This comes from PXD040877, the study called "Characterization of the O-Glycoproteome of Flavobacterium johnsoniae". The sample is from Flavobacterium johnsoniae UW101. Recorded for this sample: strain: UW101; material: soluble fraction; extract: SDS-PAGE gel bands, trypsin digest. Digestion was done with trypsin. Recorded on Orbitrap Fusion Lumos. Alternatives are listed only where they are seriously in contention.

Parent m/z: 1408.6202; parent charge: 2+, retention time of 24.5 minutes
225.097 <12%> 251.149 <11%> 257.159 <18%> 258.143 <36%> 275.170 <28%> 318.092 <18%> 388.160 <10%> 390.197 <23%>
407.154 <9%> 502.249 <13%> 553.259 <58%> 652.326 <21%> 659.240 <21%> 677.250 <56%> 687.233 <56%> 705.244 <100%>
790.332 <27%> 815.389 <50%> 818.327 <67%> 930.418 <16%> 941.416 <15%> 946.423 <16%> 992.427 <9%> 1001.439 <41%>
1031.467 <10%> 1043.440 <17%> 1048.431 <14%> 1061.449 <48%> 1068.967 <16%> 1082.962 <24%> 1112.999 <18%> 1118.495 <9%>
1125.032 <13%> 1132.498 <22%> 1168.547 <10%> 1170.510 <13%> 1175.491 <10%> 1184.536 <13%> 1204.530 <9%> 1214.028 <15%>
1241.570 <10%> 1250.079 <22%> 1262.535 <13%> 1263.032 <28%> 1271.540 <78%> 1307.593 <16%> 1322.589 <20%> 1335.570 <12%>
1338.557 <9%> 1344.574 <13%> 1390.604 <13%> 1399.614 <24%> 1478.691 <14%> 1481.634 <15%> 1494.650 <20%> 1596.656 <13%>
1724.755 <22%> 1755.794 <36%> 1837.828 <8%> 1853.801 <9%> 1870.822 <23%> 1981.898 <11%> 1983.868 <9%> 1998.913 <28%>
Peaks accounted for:
mz,ion
275.170,y2
390.197,y3
553.259,y4
652.326,y5
815.389,y6
930.418,y7
1322.589,y11
1478.691,y12
1755.794,y14
1870.822,y15
1998.913,y16
1125.032,y18^2
1168.547,y19^2
1250.079,y20^2
1307.593,y21^2
318.092,b3
705.244,b6
818.327,b7
946.423,b8
1061.449,b9
1175.491,b10
1338.557,b11
1494.650,b12
1082.962,b18^2
1132.498,b19^2
1214.028,b20^2
1271.540,b21^2
1335.570,b22^2
257.159,y2-H2O
258.143,y2-NH3
1853.801,y15-NH3
1981.898,y16-NH3
1241.570,y20-NH3^2
687.233,b6-H2O
1043.440,b9-H2O
992.427,b17-H2O^2
1262.535,b21-H2O^2
1263.032,b21-NH3^2
677.250,a6
790.332,a7
1399.614,precursor-H2O^2
225.097,internal SH
251.149,internal HI
388.160,internal YSH
407.154,internal YDQ
Likeliest peptide: SDDYSHIKDNYRPSHADYVYDQK
Confidence: 0.99
PTMs: none
Elemental formula: C123H174N34O43
Calculated mass: 2815.2474 Da
Precursor error: -7.7 ppm
Intensity explained: 80%
Bonds covered: 18 of 22
Protein match: Chorismate synthase (aroC, A5FB38)
Position in protein: 92-114
Species: Flavobacterium johnsoniae
Neutral mass: 2815.226 Da